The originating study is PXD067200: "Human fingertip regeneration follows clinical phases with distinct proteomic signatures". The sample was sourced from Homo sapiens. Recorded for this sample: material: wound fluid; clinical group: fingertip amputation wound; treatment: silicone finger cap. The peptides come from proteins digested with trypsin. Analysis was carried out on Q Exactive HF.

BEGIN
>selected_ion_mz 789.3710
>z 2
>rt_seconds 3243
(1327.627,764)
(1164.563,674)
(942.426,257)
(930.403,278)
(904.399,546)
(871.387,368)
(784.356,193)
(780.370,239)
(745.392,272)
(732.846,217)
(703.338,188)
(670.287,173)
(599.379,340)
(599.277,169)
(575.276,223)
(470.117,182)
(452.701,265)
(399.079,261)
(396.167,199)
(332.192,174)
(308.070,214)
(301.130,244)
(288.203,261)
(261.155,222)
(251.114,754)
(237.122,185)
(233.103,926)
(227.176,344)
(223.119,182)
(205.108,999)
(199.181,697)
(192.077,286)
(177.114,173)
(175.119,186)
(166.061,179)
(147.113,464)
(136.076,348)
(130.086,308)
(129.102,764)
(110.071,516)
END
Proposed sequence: (+42.01)-AHYGGFTVQNEANK
Match probability: 0.70
Ions assigned:
* 110.071 = imm. H
* 129.102 = y(1)-H2O+
* 130.086 = y(1)-NH3+
* 136.076 = imm. Y
* 147.113 = y(1)+
* 223.119 = a(2)+
* 233.103 = b(2)-H2O+
* 251.114 = b(2)+
* 261.155 = y(2)+
* 301.130 = internal HY
* 332.192 = y(3)+
* 396.167 = b(3)-H2O+
* 575.276 = y(5)+
* 703.338 = y(6)+
* 732.846 = y(13)++
* 780.370 = precursor-H2O++
* 1164.563 = y(11)+
* 1327.627 = y(12)+